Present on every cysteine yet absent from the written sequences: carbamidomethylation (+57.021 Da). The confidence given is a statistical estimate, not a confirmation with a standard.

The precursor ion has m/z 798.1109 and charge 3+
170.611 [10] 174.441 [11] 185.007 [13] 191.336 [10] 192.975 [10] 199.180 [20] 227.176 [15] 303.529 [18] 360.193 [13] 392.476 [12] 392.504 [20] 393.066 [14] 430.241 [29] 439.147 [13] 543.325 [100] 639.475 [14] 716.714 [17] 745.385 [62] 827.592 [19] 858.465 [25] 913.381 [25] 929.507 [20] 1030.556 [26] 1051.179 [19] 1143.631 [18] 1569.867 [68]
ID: ILLNTTIGM[Oxidation]IYLTALSDLPSAR
Probability: 90%
Modifications: oxidation on M9
Formula: C107H182N26O33S
Calculated mass: 2391.3083 Da
Explained intensity: 51%
Bond coverage: 8 of 21
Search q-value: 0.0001
Taxon: Schistosoma mansoni
Order not shown by the fragments: L3-Y11, S16-D17, P19-R22
What each peak is: a(2) at 199.180; b(2) at 227.176; y(4) at 430.241; y(5) at 543.325; y(7) at 745.385; y(8) at 858.465; y(9) at 929.507; y(10) at 1030.556; y(11) at 1143.631

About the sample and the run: Taxonomy: Schistosoma mansoni. Conditions of this sample: material: esophageal fragment; time: adult, 45 days after mouse infection. Cleavage enzyme: trypsin.